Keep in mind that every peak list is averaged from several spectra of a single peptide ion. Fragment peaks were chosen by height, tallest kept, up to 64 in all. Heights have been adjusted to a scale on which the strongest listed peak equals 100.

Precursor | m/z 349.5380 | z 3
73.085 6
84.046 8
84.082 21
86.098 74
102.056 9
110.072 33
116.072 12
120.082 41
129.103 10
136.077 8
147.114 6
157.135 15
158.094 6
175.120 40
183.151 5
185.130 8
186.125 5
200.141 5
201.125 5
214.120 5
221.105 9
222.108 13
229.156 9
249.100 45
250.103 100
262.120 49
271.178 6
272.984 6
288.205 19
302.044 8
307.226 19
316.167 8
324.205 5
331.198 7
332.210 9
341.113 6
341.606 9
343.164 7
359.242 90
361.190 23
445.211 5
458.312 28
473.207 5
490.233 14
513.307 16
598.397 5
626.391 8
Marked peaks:
175.12  y1 +R
288.21  y2 +I
359.24  y3 +A
458.31  y4 +V
262.12  b2 +FN
361.19  b3 +V
490.23  b4 +E
158.09  y1-17
271.18  y2-17
473.21  b4-17
157.14  int. AI-28
185.13  int. AI
186.13  int. NV-28
214.12  int. NV
343.16  int. NVE
84.05  E-18 immonium
86.10  L/I immonium
102.06  E immonium
120.08  F immonium
Candidate: FNVEVVAIR - 99%
Molecular formula: C48H79N13O13
Theoretical neutral mass: 1045.5920 Da
Source protein: FKBP-type peptidyl-prolyl cis-trans isomerase SlyD (slyD, P0A9K9)
Residues whose order the peaks leave open: F1-N2

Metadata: The sample was sourced from Escherichia coli. Peptides were fragmented with HCD.